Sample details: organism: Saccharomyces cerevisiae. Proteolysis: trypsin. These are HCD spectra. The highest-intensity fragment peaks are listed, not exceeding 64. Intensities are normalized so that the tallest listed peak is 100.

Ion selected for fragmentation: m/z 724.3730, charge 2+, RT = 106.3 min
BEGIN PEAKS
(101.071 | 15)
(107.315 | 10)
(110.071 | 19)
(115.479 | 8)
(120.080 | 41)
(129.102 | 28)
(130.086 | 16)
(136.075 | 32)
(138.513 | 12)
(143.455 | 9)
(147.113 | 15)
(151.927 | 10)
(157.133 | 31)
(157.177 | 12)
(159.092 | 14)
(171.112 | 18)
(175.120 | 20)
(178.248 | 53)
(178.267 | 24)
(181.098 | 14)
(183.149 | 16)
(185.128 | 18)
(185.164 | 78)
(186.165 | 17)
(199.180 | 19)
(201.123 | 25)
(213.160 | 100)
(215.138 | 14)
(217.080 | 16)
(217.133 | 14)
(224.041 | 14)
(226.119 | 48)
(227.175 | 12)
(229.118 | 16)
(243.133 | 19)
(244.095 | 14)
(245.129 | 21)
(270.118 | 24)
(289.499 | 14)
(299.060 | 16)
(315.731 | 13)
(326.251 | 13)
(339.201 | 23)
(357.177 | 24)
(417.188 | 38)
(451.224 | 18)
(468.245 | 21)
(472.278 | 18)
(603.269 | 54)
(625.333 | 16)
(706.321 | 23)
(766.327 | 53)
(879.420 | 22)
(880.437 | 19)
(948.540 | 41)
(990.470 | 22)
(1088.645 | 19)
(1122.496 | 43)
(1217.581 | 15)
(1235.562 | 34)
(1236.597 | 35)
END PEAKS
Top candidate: VLLDQIYWFNH, probability 0.99
Mods: none | Error: +1.3 ppm | Matched intensity: 39% | Backbone bonds with an ion: 7 of 10 | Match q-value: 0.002 | Observed mass: 1446.731 Da | Cleavage: one end was not made by the enzyme | Order not shown by the fragments: V1-L2, D4-Q5, N10-H11
Peaks accounted for: 270.118 [y2 +NH]; 417.188 [y3 +F]; 603.269 [y4 +W]; 766.327 [y5 +Y]; 879.420 [y6 +I]; 1122.496 [y8 +DQ]; 213.160 [b2 +VL]; 1217.581 [y9-H2O]; 185.164 [a2]; 357.177 [internal-LDQ]; 101.071 [immonium Q]; 110.071 [immonium H]; 120.080 [immonium F]; 136.075 [immonium Y]; 159.092 [immonium W]